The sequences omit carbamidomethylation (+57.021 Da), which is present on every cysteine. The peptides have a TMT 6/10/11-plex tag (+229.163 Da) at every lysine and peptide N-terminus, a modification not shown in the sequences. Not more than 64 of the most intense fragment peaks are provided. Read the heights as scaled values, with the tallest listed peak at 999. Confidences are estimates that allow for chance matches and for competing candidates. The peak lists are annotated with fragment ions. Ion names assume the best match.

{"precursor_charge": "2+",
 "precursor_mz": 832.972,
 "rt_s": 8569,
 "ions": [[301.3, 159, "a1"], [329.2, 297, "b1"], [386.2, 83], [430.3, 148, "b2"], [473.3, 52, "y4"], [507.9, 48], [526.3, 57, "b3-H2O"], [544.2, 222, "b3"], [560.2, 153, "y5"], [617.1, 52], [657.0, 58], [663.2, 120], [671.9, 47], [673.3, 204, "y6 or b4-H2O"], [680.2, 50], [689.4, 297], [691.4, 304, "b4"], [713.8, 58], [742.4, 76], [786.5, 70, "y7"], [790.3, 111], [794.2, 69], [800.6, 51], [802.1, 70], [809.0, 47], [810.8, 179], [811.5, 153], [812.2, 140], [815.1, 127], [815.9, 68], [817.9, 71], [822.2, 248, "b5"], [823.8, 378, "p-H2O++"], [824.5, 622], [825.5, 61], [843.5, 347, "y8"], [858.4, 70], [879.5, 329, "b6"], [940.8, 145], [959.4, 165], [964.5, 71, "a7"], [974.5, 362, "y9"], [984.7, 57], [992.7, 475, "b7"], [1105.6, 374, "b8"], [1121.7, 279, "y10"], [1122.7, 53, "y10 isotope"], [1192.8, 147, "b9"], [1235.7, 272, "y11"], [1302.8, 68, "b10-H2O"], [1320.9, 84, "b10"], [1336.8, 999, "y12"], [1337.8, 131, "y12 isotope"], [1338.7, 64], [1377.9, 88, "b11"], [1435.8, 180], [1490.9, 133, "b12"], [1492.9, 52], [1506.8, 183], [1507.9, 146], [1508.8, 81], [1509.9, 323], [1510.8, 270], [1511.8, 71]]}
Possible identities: {"VTNFMGILSQGLR": "99%"}
PTMs: only the fixed ones
Intensity explained: 59%
Bond coverage: 12 of 12
Organism: Paratrimastix pyriformis
Observed mass: 1663.929 Da
Order not shown by the fragments: none

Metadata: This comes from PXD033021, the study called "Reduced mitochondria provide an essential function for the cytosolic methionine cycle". Sample source (organism): Paratrimastix pyriformis. Experimental condition: material: cells; tmt channels: differential centrifugation subcellular fractions (LOPIT). Protease: trypsin. Fragmentation: CID; instrument: Orbitrap Fusion. Fragment m/z values are accurate only to about 0.5.